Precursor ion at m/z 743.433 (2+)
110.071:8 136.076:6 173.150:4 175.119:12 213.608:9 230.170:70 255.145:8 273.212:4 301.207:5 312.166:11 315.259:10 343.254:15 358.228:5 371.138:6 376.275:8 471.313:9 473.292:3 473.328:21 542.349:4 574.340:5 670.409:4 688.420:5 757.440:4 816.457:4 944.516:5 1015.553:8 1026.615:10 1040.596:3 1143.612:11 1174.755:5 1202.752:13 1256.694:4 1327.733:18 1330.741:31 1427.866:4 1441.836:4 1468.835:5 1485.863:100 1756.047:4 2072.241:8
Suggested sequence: [TMT6plex]-LQAQSLSTVGPR [0.99]
Mods: a TMT 6/10/11-plex tag on the N-terminus | Formula: C61[13C]4H113N18[15N]O20 | Theoretical neutral mass: 1484.8514 Da | Bond coverage: 6 of 11 | Species: Homo sapiens | Measured neutral mass: 1484.851 Da | Stretches of unproven order: L6-P11
Annotation:
y1	175.119
y8	816.457
y9	944.516
y10	1015.553
y11	1143.612
b1	343.254
b2	471.313
b3	542.349
b4	670.409
b5	757.440
y2-NH3	255.145
y3-NH3	312.166
b8-H2O	1040.596
a1	315.259
precursor	1485.863
intact tag	230.170

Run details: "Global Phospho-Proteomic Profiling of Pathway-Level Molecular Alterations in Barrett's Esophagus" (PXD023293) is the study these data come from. Organism: Homo sapiens. Recorded for this sample: material: esophageal biopsy; multiplexed: Barrett's esophagus, paired adjacent normal and non-Barrett's control biopsies. Peptides were generated by digestion with trypsin. MS used: Q Exactive HF-X. The peak lists were processed by MaxQuant, which moves fragments of known charge to their 1+ m/z.